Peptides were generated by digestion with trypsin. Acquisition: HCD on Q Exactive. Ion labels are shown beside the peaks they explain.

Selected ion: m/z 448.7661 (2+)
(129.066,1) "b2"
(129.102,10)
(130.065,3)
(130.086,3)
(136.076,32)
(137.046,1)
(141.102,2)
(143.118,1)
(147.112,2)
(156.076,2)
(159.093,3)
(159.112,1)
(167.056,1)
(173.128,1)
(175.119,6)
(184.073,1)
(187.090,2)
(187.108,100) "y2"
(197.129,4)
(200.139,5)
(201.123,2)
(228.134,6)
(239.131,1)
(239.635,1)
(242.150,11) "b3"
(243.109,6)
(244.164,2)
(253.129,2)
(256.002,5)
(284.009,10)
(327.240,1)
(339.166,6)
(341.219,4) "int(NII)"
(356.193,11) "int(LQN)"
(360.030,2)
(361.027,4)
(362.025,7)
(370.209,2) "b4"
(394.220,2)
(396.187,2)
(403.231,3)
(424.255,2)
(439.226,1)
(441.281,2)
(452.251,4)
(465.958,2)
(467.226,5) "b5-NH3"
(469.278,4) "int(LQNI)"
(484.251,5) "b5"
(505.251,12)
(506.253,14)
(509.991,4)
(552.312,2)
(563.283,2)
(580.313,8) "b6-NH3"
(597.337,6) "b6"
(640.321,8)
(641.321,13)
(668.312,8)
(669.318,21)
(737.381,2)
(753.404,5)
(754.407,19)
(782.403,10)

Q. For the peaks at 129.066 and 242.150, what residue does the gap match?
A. Gap 113.084: leucine or isoleucine (L/I), residue mass 113.084.

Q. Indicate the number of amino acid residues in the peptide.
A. It contains 9 residues.

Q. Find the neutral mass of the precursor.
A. 895.518 Da, obtained as 2 × (m/z − 1.00728).

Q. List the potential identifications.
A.
1) GALQNIIPA | 99%

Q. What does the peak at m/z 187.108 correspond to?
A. m/z 187.108 is due to y2, that is, the last 2 residues (PA), charge 1+.

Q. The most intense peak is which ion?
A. m/z 187.108 represents y2, namely the last 2 residues (PA), charge 1+.